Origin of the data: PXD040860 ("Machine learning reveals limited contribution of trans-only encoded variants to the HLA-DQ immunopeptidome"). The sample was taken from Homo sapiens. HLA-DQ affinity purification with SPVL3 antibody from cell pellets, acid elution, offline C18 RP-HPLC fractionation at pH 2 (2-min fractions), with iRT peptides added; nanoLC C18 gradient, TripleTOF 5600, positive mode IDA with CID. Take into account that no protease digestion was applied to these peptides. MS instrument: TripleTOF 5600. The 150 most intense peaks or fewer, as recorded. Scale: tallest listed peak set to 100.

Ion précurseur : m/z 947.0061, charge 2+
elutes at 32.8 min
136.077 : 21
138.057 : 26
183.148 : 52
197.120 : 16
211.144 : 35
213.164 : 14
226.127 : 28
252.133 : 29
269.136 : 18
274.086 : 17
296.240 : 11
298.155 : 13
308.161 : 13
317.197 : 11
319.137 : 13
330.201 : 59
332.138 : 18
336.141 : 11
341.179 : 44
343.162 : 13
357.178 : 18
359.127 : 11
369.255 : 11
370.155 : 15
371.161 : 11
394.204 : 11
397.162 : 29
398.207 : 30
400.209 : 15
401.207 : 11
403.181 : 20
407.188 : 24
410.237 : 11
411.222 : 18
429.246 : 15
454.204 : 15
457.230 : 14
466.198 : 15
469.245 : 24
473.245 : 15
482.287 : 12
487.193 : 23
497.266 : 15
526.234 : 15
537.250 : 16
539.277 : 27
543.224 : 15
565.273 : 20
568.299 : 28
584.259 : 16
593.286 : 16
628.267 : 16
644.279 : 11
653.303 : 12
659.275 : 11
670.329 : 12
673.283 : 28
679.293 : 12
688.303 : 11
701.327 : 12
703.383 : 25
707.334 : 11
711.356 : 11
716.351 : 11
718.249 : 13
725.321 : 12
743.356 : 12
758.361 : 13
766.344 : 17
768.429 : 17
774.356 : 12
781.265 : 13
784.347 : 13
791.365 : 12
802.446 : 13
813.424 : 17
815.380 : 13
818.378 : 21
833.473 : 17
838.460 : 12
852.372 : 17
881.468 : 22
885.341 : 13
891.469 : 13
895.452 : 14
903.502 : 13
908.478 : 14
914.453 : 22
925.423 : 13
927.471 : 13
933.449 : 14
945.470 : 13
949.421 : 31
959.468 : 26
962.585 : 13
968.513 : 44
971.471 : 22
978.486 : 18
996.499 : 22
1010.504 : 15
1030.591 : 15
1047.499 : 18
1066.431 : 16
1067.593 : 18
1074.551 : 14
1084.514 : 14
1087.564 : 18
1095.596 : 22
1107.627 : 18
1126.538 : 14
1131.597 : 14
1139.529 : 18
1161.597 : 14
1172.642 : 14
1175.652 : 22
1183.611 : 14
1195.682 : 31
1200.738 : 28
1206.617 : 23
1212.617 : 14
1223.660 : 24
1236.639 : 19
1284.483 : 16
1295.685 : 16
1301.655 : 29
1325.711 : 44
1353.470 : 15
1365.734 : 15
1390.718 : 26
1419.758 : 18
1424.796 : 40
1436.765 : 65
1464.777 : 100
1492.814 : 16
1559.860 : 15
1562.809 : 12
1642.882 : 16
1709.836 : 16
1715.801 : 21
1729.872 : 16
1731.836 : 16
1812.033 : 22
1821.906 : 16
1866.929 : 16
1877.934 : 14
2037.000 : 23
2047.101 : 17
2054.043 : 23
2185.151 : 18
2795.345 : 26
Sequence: APTAQVESFRITYVPIT
Match confidence: fairly confident
Modifications: none
Formula: C87H137N21O26
Theoretical neutral mass: 1892.0044 Da
Neutral mass: 1891.998 Da
Labelled peaks: 1464.777 b13, 1436.765 a13, 330.201 y3, 341.179 b4, 1325.711 y11, 1424.796 y12, 252.133 b3-H2O, 568.299 b6, 469.245 b5, 136.077 imm(Y), 1087.564 b10, 1642.882 b15-H2O, 1183.611 b11-NH3, 962.585 y8